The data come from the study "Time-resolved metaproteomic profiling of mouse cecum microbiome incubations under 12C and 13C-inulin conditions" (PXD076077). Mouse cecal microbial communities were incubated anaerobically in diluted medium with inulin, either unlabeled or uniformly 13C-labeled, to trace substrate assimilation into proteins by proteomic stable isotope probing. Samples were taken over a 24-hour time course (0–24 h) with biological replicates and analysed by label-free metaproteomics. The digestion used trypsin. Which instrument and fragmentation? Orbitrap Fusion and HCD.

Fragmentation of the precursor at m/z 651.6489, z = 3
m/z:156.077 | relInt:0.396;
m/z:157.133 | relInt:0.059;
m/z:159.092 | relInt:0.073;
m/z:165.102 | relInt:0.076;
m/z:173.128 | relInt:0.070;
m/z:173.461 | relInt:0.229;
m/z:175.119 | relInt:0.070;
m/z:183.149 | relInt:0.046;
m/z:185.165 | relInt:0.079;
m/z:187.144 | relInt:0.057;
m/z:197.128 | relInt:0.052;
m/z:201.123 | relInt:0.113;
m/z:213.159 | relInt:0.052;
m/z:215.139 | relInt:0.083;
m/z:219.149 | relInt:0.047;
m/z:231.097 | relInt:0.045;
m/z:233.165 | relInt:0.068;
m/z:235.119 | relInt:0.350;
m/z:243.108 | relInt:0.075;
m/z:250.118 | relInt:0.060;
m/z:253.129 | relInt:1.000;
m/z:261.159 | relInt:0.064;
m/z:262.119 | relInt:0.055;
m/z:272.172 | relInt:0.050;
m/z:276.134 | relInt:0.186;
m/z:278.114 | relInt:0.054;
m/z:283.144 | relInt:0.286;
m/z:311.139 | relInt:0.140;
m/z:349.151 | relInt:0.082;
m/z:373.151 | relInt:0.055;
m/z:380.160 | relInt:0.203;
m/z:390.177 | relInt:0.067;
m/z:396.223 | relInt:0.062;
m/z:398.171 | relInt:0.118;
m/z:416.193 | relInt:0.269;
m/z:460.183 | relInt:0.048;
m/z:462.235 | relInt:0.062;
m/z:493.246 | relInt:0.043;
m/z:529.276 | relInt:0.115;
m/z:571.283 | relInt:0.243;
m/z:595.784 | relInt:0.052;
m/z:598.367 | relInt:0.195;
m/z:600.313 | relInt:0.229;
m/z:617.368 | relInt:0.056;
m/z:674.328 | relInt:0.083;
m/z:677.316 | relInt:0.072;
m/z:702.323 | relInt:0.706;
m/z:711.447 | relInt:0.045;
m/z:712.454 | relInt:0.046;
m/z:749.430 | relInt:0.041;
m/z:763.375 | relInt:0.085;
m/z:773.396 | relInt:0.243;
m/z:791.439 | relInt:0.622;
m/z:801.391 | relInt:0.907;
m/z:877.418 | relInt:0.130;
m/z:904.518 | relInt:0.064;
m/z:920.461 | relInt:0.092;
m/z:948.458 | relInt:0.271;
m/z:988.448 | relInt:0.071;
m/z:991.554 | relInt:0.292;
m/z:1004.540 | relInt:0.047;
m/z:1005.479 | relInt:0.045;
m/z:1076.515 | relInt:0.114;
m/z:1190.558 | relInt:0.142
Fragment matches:
| m/z | ion |
|---|---|
| 156.077 | y1 |
| 235.119 | y2-H2O |
| 243.108 | internal-QN |
| 250.118 | internal-NY-CO |
| 253.129 | y2 |
| 276.134 | internal-FQ |
| 278.114 | internal-NY |
| 349.151 | internal-NYA |
| 390.177 | internal-FQN |
| 416.193 | y3 |
| 462.235 | internal-NYAL |
| 529.276 | y4 |
| 571.283 | b5 |
| 595.784 | b10^2 |
| 600.313 | y5 |
| 674.328 | a6 |
| 677.316 | b11^2 |
| 702.323 | b6 |
| 763.375 | y6 |
| 773.396 | a7 |
| 801.391 | b7 |
| 877.418 | y7 |
| 920.461 | a8 |
| 948.458 | b8 |
| 988.448 | y8-NH3 |
| 1005.479 | y8 |
| 1076.515 | b9 |
| 1190.558 | b10 |
Top hit: DRDIAMVFQNYALYPH 99%
Formula: C89H129N23O25S
Matched intensity: 62%
Bonds covered: 11 of 15
Observed mass: 1951.925 Da
Peptide ends: one end was not made by the enzyme
Order not fixed by the main ion series: D1-A5